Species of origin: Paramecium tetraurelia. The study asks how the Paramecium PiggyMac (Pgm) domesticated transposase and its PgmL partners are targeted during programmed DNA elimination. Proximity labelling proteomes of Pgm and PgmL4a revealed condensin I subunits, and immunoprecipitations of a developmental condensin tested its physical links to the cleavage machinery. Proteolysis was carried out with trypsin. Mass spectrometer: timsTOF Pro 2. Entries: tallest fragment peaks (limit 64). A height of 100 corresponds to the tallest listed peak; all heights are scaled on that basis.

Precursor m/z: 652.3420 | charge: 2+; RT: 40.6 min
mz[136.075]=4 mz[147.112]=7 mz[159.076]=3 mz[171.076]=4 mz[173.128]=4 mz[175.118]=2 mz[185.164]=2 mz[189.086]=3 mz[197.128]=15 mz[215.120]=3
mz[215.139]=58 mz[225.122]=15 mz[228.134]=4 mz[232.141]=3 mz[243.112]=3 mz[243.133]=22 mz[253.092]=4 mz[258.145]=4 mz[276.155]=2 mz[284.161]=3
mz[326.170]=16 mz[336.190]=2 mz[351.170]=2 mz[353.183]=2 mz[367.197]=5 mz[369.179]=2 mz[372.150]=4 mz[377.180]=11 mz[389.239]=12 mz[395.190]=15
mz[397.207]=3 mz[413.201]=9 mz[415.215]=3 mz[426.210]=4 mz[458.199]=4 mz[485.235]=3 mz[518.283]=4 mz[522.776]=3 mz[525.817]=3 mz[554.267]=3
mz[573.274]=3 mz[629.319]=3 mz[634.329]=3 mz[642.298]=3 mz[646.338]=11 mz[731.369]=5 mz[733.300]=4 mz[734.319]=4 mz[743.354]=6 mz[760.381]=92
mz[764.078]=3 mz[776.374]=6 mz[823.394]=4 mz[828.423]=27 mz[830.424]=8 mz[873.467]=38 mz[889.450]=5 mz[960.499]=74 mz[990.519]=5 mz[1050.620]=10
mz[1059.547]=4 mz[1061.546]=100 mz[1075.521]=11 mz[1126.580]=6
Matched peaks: 147.112 (y1) | 171.076 (internal TS-H2O) | 189.086 (internal TS) | 215.139 (a2) | 225.122 (b2-H2O) | 228.134 (internal IN) | 243.133 (b2) | 258.145 (y2-H2O) | 276.155 (y2) | 326.170 (b3-H2O) | 372.150 (internal NQE) | 389.239 (y3) | 413.201 (b4-H2O) | 485.235 (internal INQE) | 518.283 (y4) | 629.319 (y5-NH3) | 646.338 (y5) | 743.354 (y6-NH3) | 760.381 (y6) | 873.467 (y7) | 960.499 (y8) | 1061.546 (y9)
Interpretation: ELTSINQELEK
Assignment confidence: confident
Mods: none
Chemical formula: C55H94N14O22
Intensity explained: 69%
Backbone bonds with an ion: 9 of 10
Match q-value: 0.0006
Source protein: Chromosome undetermined scaffold_104, whole genome shotgun sequence (GSPATT00028332001, A0BFI0)
Taxon: Paramecium tetraurelia